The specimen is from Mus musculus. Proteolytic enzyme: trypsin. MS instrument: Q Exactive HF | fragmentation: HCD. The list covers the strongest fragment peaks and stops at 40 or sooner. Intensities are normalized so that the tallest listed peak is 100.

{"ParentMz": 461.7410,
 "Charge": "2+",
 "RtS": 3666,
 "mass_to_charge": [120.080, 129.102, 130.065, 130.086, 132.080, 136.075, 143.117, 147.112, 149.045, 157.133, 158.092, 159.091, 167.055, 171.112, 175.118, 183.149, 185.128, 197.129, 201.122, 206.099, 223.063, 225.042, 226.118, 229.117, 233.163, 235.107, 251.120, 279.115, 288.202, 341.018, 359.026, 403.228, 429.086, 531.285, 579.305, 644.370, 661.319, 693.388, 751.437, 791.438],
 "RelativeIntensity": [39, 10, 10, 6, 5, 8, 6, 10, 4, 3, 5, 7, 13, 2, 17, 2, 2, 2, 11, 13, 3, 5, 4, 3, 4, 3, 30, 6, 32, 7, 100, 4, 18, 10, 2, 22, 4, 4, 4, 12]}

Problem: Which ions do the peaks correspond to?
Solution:
  175.118 y1 +R
  288.202 y2 +L
  403.228 y3 +D
  531.285 y4 +Q
  644.370 y5 +L
  791.438 y6 +F
  279.115 b2 +MF
  158.092 y1-NH3
  251.120 a2
  120.080 Imm-F

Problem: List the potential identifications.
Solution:
  MFLQDLR (0.99)

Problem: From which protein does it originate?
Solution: Zinc finger CCCH-type antiviral protein 1-like (Zc3hav1l, Q8BFR1), residues 21 to 27.

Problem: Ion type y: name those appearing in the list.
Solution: y1, y2, y3, y4, y5 and y6.

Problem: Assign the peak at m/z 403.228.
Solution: mz=403.228; ion=y3; description=the last 3 residues (DLR), charge 1+